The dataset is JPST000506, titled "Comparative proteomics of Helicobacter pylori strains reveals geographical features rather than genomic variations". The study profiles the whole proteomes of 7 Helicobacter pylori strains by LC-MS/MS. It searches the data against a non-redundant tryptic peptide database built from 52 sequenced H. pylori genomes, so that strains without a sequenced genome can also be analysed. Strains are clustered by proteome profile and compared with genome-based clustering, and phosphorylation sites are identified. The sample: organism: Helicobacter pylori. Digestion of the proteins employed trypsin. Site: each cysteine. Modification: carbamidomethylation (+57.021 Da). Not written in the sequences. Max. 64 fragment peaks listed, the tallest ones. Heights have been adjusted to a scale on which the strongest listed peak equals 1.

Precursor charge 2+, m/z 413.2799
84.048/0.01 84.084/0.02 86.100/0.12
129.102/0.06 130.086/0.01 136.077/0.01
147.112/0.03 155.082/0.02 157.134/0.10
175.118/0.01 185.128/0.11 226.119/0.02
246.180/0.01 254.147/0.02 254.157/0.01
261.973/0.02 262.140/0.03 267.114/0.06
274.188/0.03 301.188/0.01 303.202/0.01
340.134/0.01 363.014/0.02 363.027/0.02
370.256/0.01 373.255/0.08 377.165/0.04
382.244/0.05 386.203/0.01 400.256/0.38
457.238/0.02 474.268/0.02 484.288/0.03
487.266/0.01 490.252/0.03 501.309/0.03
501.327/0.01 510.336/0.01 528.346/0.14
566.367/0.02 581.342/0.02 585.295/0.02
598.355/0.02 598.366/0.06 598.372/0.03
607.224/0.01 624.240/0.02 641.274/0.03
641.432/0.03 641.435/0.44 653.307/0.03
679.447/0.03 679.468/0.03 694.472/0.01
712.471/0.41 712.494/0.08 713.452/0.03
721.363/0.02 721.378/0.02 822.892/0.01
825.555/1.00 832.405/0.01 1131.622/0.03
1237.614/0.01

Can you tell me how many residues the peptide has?
It has 8 residues.

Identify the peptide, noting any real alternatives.
IALKPGVK, 99%

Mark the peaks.
147.112 (y1), 246.180 (y2), 303.202 (y3), 400.256 (y4), 528.346 (y5), 641.435 (y6), 712.471 (y7), 185.128 (b2), 679.447 (b7), 129.102 (y1-H2O), 130.086 (y1-NH3), 382.244 (y4-H2O), 157.134 (a2), 825.555 (precursor), 155.082 (int. PG), 254.147 (int. PGV)

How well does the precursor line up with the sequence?
Calculation gives m/z 413.2815, hence an error of -3.8 ppm.

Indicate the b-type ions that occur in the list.
b2 and b7.

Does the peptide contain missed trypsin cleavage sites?
Count: 0.

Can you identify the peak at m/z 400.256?
Ion y4 is the peak at m/z 400.256: the last 4 residues (PGVK), charge 1+.